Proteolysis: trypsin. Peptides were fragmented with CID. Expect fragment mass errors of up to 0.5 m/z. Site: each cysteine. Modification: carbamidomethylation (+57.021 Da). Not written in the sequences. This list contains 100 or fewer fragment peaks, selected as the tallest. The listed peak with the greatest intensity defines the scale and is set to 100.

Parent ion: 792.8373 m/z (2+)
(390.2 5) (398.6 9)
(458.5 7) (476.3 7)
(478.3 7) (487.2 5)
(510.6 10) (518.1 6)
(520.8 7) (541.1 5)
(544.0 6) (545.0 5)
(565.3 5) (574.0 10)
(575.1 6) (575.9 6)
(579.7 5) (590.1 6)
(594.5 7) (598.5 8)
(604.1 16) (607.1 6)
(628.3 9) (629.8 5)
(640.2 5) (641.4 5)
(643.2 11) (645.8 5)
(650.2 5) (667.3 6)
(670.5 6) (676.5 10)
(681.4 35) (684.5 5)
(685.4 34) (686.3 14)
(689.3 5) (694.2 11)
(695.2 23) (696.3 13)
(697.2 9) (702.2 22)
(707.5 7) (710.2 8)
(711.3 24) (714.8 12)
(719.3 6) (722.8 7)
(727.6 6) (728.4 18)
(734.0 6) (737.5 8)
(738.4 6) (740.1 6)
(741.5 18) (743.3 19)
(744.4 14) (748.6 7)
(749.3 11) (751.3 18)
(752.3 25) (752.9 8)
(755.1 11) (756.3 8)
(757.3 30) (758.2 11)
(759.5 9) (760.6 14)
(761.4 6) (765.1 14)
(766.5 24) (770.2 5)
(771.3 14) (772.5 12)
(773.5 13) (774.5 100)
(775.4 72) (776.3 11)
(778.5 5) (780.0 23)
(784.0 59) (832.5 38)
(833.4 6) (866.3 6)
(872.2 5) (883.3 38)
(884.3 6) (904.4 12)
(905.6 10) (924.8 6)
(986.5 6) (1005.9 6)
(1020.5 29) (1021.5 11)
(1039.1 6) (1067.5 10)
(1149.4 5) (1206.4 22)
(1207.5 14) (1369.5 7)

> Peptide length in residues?
Residues: 13.

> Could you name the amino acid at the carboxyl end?
Residue: arginine (R).

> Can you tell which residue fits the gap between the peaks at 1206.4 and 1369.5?
Gap of 163.1 observed, consistent with residue mass 163.1 for tyrosine (Y).

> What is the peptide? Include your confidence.
SQYGEHSDYQQSR, 99%

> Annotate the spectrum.
390.2: y3, 518.1: y4, 681.4: y5, 398.6: y6++, 883.3: y7, 1020.5: y8, 510.6: y8++, 1149.4: y9, 1206.4: y10, 1369.5: y11, 685.4: y11++, 749.3: y12++, 565.3: b5, 702.2: b6, 904.4: b8, 1067.5: b9, 866.3: y7-NH3, 771.3: b7-H2O, 784.0: parent-H2O++, 884.3: y7 M+1, 1021.5: y8 M+1, 1207.5: y10 M+1

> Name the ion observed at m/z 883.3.
It is y7 at m/z 883.3: the last 7 residues (SDYQQSR), charge 1+.

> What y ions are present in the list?
y3, y4, y5, y6, y7, y8, y9, y10, y11 and y12.